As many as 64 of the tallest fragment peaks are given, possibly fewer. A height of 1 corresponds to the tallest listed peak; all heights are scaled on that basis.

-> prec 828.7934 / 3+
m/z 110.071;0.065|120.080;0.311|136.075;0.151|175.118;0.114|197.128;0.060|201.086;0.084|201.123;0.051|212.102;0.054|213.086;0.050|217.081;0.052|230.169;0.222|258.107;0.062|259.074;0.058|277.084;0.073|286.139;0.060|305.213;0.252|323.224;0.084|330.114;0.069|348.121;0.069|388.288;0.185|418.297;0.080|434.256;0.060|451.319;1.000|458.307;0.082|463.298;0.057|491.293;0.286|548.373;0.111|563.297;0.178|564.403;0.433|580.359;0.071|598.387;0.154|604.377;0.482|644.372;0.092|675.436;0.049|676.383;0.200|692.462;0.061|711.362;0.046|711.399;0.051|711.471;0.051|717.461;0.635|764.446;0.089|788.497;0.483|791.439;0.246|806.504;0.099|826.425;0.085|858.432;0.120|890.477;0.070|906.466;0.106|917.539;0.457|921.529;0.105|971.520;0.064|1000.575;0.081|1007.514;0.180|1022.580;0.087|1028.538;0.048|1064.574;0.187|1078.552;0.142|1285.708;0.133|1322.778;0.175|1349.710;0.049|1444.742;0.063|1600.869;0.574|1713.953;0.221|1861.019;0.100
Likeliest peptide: (+304.21)-WLLAEM(+15.99)LGDLTDNQLK(+304.21) (0.99)
Molecular formula: C99[13C]14H184N22[15N]4O33S | Matched intensity: 52% | Bond coverage: 13 of 15 | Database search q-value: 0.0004 | Protein match: Eukaryotic translation initiation factor 3 subunit K (Eif3k, Q9DBZ5) | Protein's organism: Mus musculus
Peak annotations: 201.086 [int(AE)]; 217.081 [int(TD)]; 259.074 [int(EM(+15.99)-H2O)]; 277.084 [int(EM(+15.99))]; 286.139 [int(LGD)]; 305.213 [tag ion]; 348.121 [int(AEM(+15.99))]; 451.319 [y1]; 463.298 [a1]; 491.293 [b1]; 564.403 [y2]; 604.377 [b2]; 675.436 [y3-NH3]; 692.462 [y3]; 717.461 [b3]; 788.497 [b4]; 806.504 [y4]; 917.539 [b5]; 921.529 [y5]; 1000.575 [b6-CH4SO]; 1022.580 [y6]; 1064.574 [b6]; 1285.708 [b9-CH4SO]; 1349.710 [b9]

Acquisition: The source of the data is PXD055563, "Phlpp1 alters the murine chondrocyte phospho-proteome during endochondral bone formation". The specimen is from Mus musculus. The sample: material: chondrocytes; extract: total protein (unenriched); fraction: 01. Proteolysis: trypsin. Instrument: Orbitrap Fusion Lumos.